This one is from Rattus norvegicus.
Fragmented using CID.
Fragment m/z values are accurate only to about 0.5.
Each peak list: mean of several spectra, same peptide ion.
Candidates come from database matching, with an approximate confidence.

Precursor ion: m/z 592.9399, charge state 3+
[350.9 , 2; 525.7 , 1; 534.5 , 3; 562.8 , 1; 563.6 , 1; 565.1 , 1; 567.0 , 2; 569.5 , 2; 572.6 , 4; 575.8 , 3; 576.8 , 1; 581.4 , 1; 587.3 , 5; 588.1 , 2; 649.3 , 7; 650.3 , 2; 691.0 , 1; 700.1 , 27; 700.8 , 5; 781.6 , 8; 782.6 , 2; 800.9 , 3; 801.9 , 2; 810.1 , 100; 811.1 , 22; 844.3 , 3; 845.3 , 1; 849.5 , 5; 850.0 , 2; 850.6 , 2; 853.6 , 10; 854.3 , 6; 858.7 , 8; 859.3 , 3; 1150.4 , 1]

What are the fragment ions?
575.8 → y9^2
649.3 → y10^2 +F
700.1 → y11^2 +T
781.6 → y12^2 +Y
810.1 → y13^2 +G
853.6 → y14^2 +S
587.3 → p-18^3

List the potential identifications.
ASGYTFTDYAMHWVK (99%)

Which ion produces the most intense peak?
The signal at m/z 810.1 corresponds to y13^2, namely the last 13 residues (GYTFTDYAMHWVK), charge 2+.

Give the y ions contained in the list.
y9, y10, y11, y12, y13 and y14.

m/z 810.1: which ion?
m/z 810.1 is identified as y13^2, representing the last 13 residues (GYTFTDYAMHWVK), charge 2+.